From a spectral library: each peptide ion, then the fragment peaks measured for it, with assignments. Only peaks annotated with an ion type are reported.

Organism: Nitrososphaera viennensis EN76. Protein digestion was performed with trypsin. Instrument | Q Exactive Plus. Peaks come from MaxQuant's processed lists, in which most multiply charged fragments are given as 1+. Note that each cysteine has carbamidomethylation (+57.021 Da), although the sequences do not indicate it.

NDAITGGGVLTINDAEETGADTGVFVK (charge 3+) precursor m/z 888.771
(187.144,6) internal IT-CO
(201.086,5) internal AE
(215.139,7) internal IT
(230.077,52) b2+
(246.180,8) y2+
(259.093,6) internal EE
(273.119,7) a3+
(284.086,6) b3-NH3+
(301.114,100) b3+
(393.249,32) y3+
(414.198,24) b4+
(444.209,7) internal TIND
(515.246,12) b5+
(549.339,11) y5+
(650.388,25) y6+
(765.413,20) y7+
(785.378,15) b9+
(836.456,14) y8+
(893.473,67) y9+
(898.462,10) b10+
(981.499,11) b11-H2O+
(994.519,43) y10+
(999.504,7) b11+
(1105.548,5) y11-H2O+
(1123.571,13) y11+
(1252.605,16) y12+
(1552.713,14) y15+
How sure: almost certain